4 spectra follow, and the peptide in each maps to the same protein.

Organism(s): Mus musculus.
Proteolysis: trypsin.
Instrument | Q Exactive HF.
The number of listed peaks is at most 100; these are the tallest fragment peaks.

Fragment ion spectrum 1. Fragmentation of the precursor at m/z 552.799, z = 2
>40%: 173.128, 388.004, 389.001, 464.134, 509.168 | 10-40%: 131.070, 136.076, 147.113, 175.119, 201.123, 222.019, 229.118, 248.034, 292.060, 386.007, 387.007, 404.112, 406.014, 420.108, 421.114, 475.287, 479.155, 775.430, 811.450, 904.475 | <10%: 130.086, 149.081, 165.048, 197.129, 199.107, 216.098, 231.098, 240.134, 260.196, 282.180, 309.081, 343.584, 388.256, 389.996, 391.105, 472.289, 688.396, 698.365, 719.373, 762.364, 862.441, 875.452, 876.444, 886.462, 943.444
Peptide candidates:
- SIESNVSQIK	99%
Annotation: y1-NH3 = 130.086; y1 = 147.113; a2 = 173.128; b2 = 201.123; y2 = 260.196; y3 = 388.256; y4 = 475.287; y6 = 688.396; y7 = 775.430; y8-H2O = 886.462; y8 = 904.475

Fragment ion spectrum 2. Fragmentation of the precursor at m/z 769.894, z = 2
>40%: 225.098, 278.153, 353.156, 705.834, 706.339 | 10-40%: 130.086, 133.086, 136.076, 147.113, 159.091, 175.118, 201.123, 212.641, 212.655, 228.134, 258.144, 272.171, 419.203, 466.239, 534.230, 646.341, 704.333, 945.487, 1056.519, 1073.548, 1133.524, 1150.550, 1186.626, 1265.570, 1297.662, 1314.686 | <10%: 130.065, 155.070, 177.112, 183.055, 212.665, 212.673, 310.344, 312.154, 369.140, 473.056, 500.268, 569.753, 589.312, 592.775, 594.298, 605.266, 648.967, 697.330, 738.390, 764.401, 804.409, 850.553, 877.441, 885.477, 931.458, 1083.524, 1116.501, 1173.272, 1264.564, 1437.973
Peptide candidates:
- SHQIQGLEEQIEK	99%
Annotation: y1-NH3 = 130.086; y1 = 147.113; b2 = 225.098; y2-H2O = 258.144; b3 = 353.156; b4 = 466.239; y4-NH3 = 500.268; b5 = 594.298; y5 = 646.341; b7 = 764.401; y8 = 945.487; y9-NH3 = 1056.519; y9 = 1073.548; b10-NH3 = 1133.524; b10 = 1150.550; y10 = 1186.626; y11-NH3 = 1297.662; y11 = 1314.686

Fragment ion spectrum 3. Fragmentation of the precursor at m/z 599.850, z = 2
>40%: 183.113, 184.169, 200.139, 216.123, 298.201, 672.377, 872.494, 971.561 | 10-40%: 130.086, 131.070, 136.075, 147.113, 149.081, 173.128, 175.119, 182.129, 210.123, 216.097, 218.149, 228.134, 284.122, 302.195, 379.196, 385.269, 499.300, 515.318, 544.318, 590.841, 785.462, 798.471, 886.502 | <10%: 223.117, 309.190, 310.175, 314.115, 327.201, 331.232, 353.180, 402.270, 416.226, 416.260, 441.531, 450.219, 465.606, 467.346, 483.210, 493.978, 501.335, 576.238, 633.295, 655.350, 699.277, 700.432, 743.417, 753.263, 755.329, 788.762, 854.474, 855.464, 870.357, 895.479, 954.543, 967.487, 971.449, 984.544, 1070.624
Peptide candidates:
- QVVSLQQQLR	99%
Annotation: y1 = 175.119; a2 = 200.139; b2-H2O = 210.123; b2 = 228.134; b3-H2O = 309.190; b3-NH3 = 310.175; b3 = 327.201; y3 = 416.260; y4 = 544.318; p-H2O 2+ = 590.841; y5-NH3 = 655.350; y5 = 672.377; y6 = 785.462; y7-H2O = 854.474; y7-NH3 = 855.464; y7 = 872.494; y8-NH3 = 954.543; y8 = 971.561; y9 = 1070.624

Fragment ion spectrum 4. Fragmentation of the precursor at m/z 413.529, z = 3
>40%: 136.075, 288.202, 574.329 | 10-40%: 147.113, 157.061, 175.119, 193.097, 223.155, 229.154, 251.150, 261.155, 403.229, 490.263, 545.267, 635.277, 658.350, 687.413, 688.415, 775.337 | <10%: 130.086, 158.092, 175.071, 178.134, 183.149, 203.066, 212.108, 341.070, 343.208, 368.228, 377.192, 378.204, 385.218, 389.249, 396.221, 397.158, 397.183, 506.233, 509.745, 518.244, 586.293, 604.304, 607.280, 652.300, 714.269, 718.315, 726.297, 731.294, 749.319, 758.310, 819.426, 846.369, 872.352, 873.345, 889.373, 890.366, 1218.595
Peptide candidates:
- GYREENSDLR	99%
Annotation: imm Y = 136.075; y1-NH3 = 158.092; int(SD-CO) = 175.071; y1 = 175.119; a2 = 193.097; int(SD) = 203.066; y2 = 288.202; b3 = 377.192; y3-H2O = 385.218; y3 = 403.229; y4 = 490.263; b4 = 506.233; y8 2+ = 509.745; y5-H2O = 586.293; y5 = 604.304; a5 = 607.280; b5 = 635.277; b6 = 749.319

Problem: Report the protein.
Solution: Kinesin-like protein KIF20B (Kif20b, Q80WE4).